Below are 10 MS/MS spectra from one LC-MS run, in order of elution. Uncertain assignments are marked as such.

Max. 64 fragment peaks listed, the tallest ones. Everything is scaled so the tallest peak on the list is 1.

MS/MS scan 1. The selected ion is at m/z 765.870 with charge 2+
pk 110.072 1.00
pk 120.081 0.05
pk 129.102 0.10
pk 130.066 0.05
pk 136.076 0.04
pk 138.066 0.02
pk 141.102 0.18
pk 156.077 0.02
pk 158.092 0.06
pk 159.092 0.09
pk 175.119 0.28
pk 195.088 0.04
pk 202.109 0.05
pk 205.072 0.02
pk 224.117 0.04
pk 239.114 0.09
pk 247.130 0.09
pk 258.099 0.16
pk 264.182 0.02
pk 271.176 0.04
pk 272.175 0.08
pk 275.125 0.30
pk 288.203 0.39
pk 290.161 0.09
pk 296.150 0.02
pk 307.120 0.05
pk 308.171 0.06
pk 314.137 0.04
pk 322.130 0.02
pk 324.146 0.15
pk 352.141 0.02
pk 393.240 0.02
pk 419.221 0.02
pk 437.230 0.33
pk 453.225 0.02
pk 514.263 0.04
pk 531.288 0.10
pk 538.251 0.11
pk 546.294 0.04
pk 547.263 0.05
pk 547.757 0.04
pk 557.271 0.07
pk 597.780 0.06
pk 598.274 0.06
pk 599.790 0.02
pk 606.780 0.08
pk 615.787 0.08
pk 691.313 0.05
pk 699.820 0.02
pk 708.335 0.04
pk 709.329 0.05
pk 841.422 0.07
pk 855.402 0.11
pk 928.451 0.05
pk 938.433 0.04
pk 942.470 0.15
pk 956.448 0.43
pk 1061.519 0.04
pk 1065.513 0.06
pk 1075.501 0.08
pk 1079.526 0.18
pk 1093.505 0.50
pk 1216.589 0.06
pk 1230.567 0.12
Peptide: WIHFNWGDEGLR as its M+1 isotope
Probability: 0.35
Alternatives: another sequence or form (0.65)
Ion assignments: 110.072 is imm H | 120.081 is imm F | 158.092 is y1-NH3 | 159.092 is imm W | 175.119 is y1 | 271.176 is y2-NH3 | 272.175 is a2 | 288.203 is y2 | 419.221 is b3-H2O | 437.230 is b3 | 538.251 is y9-H2O++ | 606.780 is y10-H2O++ | 615.787 is y10++ | 1075.501 is y9-H2O | 1093.505 is y9 | 1230.567 is y10

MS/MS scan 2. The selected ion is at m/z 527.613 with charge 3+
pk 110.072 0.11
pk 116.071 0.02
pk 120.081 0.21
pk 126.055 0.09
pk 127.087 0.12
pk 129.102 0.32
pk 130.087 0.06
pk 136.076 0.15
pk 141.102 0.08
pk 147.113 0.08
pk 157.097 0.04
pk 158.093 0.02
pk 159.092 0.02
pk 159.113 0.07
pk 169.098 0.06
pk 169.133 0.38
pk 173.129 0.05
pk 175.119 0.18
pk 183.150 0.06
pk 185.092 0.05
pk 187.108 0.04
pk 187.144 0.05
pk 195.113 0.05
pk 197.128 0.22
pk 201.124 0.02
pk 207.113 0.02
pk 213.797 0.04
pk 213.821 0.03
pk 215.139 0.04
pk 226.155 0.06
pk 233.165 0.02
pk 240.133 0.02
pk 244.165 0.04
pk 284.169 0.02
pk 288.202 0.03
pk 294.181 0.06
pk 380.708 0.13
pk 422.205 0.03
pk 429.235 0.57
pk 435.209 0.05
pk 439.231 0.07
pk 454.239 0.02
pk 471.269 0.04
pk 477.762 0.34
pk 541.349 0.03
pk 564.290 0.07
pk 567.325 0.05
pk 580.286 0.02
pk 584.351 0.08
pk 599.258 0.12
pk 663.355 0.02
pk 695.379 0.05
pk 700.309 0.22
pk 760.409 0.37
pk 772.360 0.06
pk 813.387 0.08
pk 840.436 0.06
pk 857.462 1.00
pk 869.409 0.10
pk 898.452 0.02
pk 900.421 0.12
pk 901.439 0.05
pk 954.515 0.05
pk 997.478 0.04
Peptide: KK(carb)GNLPSITC(cam)TYR
Probability: 0.55
Alternatives: K(carb)KGNLPSITC(cam)TYR (0.15); another sequence or form (0.30)
Ion assignments (top candidate): 136.076 is imm Y | 158.093 is y1-NH3 | 175.119 is y1 | 284.169 is b5-NH3++ | 422.205 is y3-NH3 | 439.231 is y3 | 454.239 is b4-NH3 | 471.269 is b4 | 567.325 is b5-NH3 | 584.351 is b5 | 599.258 is y4 | 700.309 is y5 | 813.387 is y6 | 900.421 is y7 | 997.478 is y8

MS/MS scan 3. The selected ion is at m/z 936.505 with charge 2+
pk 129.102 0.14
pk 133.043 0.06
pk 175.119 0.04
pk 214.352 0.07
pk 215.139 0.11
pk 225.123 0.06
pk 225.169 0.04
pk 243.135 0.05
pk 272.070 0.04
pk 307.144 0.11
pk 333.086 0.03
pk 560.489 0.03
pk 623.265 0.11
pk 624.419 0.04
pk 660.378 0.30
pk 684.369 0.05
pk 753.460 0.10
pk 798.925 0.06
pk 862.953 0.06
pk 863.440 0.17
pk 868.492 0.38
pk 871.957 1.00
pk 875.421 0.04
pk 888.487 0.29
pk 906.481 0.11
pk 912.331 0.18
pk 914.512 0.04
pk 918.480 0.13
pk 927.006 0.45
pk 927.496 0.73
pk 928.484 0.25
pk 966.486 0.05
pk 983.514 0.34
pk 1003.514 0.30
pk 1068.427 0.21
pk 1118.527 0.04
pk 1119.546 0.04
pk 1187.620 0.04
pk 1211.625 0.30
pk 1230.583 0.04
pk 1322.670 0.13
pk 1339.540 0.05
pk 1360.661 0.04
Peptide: RIQLLEDDLDRTQQK as its M+1 isotope
Probability: 0.99
Monoisotopic mass: 1869.9908 Da
From protein: Tropomyosin (DPMN_114642, A0A9D4QRY0)
Ion assignments: 129.102 is y1-H2O | 215.139 is internal LE-CO | 225.123 is internal LE-H2O | 243.135 is internal LE | 624.419 is b5 | 660.378 is y5 | 684.369 is b11++ | 753.460 is b6 | 798.925 is b13++ | 862.953 is b14++ | 868.492 is b7 | 888.487 is y7 | 927.006 is precursor-H2O++ | 927.496 is precursor-NH3++ | 966.486 is b8-NH3 | 983.514 is b8 | 1003.514 is y8 | 1118.527 is y9 | 1211.625 is b10 | 1360.661 is y11

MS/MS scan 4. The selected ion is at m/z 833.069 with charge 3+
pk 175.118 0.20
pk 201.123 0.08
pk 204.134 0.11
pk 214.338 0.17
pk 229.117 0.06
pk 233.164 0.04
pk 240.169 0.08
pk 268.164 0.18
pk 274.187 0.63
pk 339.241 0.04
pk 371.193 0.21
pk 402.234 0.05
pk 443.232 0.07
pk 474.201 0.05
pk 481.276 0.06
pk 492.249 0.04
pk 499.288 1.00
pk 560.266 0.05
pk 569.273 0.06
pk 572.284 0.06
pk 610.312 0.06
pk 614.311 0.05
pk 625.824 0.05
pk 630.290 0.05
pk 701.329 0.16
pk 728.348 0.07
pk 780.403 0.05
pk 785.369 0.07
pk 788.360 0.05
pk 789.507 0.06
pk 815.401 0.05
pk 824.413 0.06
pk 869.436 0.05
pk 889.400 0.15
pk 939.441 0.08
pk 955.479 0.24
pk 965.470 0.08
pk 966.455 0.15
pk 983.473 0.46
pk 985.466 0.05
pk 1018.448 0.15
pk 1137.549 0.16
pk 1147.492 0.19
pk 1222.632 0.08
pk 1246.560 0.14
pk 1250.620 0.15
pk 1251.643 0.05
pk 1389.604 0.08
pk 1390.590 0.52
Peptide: C(cam)SRPINGPTPGIVEETC(cam)EPPTGK as its M+1 isotope
Probability: 0.99
Monoisotopic mass: 2495.1785 Da
From protein: Uncharacterized protein (DPMN_123141, A0A9D4JV35)
Ion assignments: 201.123 is internal VE-CO | 204.134 is y2 | 229.117 is internal VE | 268.164 is internal PGI | 402.234 is y4 | 481.276 is y5-H2O | 499.288 is y5 | 560.266 is b11-H2O++ | 569.273 is b11++ | 610.312 is y6-H2O | 614.311 is b5 | 625.824 is b12++ | 728.348 is b6 | 785.369 is b7 | 788.360 is y7 | 889.400 is y8 | 955.479 is a9 | 965.470 is b9-H2O | 966.455 is b9-NH3 | 983.473 is b9 | 1018.448 is y9 | 1137.549 is b11 | 1147.492 is y10 | 1222.632 is a12 | 1246.560 is y11 | 1250.620 is b12

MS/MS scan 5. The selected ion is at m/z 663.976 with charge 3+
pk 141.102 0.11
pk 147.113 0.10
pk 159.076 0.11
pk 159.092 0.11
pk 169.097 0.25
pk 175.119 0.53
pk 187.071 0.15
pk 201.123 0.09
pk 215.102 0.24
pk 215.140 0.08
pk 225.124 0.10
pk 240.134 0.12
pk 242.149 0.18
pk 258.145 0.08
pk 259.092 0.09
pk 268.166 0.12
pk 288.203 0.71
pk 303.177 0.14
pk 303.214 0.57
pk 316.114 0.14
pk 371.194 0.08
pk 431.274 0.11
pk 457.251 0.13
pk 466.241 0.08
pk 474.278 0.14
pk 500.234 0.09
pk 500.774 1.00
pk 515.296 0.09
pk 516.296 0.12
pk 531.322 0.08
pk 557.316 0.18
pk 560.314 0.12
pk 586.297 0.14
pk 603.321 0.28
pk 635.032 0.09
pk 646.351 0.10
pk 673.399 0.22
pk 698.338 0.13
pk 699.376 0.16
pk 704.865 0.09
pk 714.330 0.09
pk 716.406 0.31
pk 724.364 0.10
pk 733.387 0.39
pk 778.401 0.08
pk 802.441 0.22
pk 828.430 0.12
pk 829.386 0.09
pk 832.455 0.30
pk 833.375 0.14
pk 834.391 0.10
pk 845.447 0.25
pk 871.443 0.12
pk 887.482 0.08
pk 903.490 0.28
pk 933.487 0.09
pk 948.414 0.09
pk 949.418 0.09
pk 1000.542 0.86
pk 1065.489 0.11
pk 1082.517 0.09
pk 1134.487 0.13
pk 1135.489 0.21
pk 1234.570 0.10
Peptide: LQEEVDDANMELEK(carb)QR
Probability: 0.90
Monoisotopic mass: 1988.9109 Da
From protein: Myosin motor domain-containing protein (DPMN_026642, A0A9D4RDQ0)
Ion assignments: 175.119 is y1 | 225.124 is b2-NH3 | 242.149 is b2 | 303.177 is y2 | 371.194 is b3 | 457.251 is y3-NH3 | 474.278 is y3 | 500.234 is b4 | 586.297 is y4-NH3 | 603.321 is y4 | 699.376 is y5-NH3 | 714.330 is b6 | 716.406 is y5 | 845.447 is y6

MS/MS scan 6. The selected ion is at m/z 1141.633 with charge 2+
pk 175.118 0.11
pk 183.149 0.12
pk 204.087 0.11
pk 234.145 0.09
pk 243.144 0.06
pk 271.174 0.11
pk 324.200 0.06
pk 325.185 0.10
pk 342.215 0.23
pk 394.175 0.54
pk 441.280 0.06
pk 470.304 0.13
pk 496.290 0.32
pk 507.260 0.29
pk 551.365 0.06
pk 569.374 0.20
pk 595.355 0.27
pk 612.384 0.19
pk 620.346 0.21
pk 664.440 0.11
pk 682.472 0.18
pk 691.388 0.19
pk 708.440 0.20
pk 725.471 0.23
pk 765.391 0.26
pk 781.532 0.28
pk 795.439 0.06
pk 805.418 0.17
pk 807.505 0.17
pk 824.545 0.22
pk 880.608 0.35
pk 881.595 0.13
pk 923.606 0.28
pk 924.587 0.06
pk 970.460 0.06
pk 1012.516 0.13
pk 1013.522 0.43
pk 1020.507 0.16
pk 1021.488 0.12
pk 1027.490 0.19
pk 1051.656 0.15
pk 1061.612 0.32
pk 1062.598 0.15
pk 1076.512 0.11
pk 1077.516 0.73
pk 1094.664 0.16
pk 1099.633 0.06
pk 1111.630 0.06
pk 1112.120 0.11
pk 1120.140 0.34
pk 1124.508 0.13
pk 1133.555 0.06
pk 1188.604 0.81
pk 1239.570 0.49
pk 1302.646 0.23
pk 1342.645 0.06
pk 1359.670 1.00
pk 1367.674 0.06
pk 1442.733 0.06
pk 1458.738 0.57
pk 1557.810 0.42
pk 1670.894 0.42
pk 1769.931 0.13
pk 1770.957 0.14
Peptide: KNVK(carb)VIVVGNPANTNALIC(cam)SK
Probability: 0.90
Monoisotopic mass: 2281.2576 Da
Ion assignments: 234.145 is y2 | 243.144 is b2 | 271.174 is internal VK(carb) | 324.200 is b3-H2O | 325.185 is b3-NH3 | 342.215 is b3 | 394.175 is y3 | 496.290 is b4-NH3 | 507.260 is y4 | 595.355 is b5-NH3 | 612.384 is b5 | 620.346 is y5 | 691.388 is y6 | 708.440 is b6-NH3 | 725.471 is b6 | 805.418 is y7 | 807.505 is b7-NH3 | 824.545 is b7 | 923.606 is b8 | 1020.507 is y9 | 1094.664 is b10 | 1188.604 is y11 | 1302.646 is y12 | 1342.645 is y13-NH3 | 1359.670 is y13 | 1458.738 is y14 | 1557.810 is y15 | 1670.894 is y16

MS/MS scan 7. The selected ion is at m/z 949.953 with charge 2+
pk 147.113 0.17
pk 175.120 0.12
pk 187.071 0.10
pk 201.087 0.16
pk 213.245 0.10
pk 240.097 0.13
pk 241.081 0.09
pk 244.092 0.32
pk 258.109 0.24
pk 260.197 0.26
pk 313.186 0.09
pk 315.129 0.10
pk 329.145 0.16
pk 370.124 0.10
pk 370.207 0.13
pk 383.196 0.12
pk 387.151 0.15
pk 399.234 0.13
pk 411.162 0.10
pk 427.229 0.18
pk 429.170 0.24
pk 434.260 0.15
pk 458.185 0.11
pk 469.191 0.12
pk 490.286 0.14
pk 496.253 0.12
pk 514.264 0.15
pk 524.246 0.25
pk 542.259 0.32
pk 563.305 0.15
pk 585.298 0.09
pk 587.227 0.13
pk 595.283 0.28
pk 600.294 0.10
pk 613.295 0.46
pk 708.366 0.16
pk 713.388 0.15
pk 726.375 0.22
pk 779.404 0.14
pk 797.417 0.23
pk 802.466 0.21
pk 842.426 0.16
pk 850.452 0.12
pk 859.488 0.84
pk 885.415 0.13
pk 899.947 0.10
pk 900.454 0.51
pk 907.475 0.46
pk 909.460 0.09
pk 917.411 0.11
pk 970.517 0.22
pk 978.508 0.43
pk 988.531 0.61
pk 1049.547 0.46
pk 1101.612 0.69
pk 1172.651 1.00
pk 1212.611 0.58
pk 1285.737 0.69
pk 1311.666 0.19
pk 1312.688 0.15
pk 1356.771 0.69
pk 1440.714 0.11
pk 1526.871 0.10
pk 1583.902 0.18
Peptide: AEQEEVYAAGSSIESSLK as its M+1 isotope
Probability: 0.99
Monoisotopic mass: 1896.8953 Da
From protein: Ubiquitin-like domain-containing protein (DPMN_138656, A0A9D4G7K9)
Ion assignments: 147.113 is y1 | 201.087 is b2 | 260.197 is y2 | 329.145 is b3 | 387.151 is internal EQE | 434.260 is y4 | 458.185 is b4 | 563.305 is y5 | 587.227 is b5 | 850.452 is y8 | 907.475 is y9 | 978.508 is y10 | 1049.547 is y11 | 1212.611 is y12 | 1311.666 is y13 | 1440.714 is y14

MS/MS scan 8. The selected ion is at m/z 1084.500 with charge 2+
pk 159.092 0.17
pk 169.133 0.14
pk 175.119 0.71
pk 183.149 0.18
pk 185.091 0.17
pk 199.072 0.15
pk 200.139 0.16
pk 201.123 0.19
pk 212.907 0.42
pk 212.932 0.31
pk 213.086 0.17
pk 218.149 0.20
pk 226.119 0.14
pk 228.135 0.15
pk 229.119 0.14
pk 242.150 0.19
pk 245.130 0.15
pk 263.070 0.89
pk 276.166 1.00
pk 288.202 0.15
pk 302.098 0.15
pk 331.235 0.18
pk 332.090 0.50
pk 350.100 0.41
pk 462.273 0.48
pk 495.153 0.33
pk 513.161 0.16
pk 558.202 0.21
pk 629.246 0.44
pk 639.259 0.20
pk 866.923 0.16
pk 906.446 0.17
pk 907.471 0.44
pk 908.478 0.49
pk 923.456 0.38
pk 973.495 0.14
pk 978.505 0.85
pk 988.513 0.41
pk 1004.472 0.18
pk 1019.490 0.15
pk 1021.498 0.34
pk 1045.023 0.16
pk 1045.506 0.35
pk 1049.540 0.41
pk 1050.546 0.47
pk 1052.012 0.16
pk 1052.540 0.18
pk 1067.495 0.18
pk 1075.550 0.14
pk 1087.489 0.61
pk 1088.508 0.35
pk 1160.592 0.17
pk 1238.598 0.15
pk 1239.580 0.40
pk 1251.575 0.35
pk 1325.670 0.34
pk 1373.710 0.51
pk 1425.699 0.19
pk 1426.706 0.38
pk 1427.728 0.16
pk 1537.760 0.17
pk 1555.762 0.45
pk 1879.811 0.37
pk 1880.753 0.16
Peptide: M(ox)DSYVETFQ(deam)AAGGSMIMLAK as its M+1 isotope
Probability: 0.80
Alternatives: M(ox)DSYVETFQAAGGSMIMLAK as its M+2 isotope (0.10)
Ion assignments (top candidate): 199.072 is b2-CH4SO | 200.139 is y2-H2O | 201.123 is y2-NH3 | 218.149 is y2 | 263.070 is b2 | 331.235 is y3 | 332.090 is b3-H2O | 350.100 is b3 | 462.273 is y4 | 495.153 is b4-H2O | 513.161 is b4 | 907.471 is y9 | 908.478 is y9 13C | 978.505 is y10 | 1049.540 is y11 | 1050.546 is y11 13C | 1160.592 is y12-H2O | 1325.670 is y13 | 1426.706 is y14 | 1537.760 is y15-H2O | 1555.762 is y15

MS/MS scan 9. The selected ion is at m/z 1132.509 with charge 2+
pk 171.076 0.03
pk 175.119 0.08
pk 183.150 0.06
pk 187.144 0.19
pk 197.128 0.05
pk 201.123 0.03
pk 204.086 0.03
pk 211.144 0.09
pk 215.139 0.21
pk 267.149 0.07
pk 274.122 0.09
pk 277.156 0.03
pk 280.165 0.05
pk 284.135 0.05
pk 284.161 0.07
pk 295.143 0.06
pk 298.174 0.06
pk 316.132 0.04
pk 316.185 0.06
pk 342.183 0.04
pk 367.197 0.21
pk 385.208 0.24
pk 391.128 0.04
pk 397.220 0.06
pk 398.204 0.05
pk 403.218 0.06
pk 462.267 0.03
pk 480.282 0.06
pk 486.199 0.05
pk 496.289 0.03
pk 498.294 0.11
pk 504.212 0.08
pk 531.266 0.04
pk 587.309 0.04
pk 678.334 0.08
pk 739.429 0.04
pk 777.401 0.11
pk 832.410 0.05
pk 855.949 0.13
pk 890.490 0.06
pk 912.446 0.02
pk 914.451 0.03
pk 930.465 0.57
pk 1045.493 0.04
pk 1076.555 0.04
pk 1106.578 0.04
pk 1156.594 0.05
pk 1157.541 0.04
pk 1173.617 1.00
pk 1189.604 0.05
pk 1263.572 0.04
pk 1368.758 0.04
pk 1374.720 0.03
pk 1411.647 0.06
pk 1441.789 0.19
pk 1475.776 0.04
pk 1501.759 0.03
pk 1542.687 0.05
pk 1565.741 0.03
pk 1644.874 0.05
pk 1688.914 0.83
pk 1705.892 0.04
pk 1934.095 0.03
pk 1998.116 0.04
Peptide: FFESPIMFMSDPPTSTQGSR as its M+2 isotope
Probability: 0.50
Alternatives: another sequence or form (0.50)
Ion assignments: 175.119 is y1 | 267.149 is a2 | 295.143 is b2 | 912.446 is y9-H2O | 930.465 is y9 | 1045.493 is y10 | 1263.572 is y12

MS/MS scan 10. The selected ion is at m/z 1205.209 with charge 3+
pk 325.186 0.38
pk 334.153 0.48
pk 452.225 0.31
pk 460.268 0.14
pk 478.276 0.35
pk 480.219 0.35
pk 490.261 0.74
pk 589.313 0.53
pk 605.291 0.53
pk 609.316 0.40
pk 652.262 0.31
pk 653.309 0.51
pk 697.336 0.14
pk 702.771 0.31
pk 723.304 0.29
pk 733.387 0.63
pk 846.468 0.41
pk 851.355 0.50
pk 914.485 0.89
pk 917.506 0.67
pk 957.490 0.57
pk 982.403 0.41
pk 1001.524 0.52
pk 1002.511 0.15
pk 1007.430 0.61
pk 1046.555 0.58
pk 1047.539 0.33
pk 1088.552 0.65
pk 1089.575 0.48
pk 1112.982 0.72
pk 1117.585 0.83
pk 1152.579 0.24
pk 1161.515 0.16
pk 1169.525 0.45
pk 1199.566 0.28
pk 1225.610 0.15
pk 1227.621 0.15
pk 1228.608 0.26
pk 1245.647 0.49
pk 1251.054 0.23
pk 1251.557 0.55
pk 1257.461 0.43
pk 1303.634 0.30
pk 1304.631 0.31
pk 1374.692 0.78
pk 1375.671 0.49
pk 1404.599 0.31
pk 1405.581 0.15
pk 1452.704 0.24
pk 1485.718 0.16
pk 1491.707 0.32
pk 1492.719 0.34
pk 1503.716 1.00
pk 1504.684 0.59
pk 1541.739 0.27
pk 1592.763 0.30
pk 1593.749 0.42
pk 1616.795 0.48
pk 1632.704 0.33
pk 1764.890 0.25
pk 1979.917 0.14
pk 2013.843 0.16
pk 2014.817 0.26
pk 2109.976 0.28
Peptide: VADGHGDAQMC(cam)DFVESEFLEEQAEAIKDLSDR as its M+2 isotope
Probability: 0.99
Monoisotopic mass: 3610.5828 Da
From protein: Ferritin (DPMN_005114, A0A9D4RTK9)
Ion assignments: 452.225 is a5 | 480.219 is b5 | 490.261 is y4 | 605.291 is y5 | 652.262 is b7 | 702.771 is b13++ | 723.304 is b8 | 733.387 is y6 | 846.468 is y7 | 851.355 is b9 | 917.506 is y8 | 982.403 is b10 | 1046.555 is y9 | 1117.585 is y10 | 1227.621 is y11-H2O | 1228.608 is y11-NH3 | 1245.647 is y11 | 1257.461 is b12 | 1374.692 is y12 | 1485.718 is y13-H2O | 1503.716 is y13 | 1616.795 is y14 | 1979.917 is y17

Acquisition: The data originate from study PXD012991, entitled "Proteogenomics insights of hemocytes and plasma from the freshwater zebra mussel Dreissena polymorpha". The origin of the sample is Dreissena polymorpha. The proteins were cleaved with trypsin. Tandem mass spectra were obtained on Q Exactive.